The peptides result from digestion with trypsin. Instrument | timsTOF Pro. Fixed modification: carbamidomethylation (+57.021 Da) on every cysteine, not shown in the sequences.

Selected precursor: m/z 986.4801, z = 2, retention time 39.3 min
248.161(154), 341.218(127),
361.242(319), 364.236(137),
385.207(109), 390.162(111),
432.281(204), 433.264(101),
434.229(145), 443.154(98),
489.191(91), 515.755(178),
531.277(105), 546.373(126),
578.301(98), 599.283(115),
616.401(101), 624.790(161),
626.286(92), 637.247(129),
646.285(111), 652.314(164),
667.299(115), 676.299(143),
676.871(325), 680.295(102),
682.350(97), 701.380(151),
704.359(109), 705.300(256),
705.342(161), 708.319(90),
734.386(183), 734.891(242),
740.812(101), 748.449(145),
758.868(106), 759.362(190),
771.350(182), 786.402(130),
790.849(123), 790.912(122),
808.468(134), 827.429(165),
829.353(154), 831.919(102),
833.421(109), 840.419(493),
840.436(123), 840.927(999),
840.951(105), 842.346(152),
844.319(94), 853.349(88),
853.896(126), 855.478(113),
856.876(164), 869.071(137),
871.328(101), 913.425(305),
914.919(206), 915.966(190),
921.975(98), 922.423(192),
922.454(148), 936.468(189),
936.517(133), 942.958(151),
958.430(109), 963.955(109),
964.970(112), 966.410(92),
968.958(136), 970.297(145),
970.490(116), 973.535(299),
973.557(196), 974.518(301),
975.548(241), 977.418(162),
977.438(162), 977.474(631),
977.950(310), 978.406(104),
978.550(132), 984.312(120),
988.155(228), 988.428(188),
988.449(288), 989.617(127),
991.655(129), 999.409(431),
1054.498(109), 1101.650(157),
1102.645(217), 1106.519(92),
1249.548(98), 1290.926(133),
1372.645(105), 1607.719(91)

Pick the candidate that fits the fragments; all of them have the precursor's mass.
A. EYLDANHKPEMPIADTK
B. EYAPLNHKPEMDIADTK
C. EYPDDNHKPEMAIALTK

Result: C, EYPDDNHKPEMAIALTK.

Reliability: 99%
Marked peaks: 248.161 y2 | 361.242 y3 | 390.162 b3 | 432.281 y4 | 616.401 y6 | 676.871 y12++ | 705.300 b12-H2O++ | 734.386 y13++ | 734.891 y13++ M+1 | 831.919 y15-NH3++ | 840.419 y15++ | 853.896 b15-H2O++ | 871.328 b7 | 913.425 b16++ | 921.975 y16++ | 973.535 y9 | 977.474 precursor-H2O++ | 977.950 precursor-NH3++ | 999.409 b8 | 1101.650 y10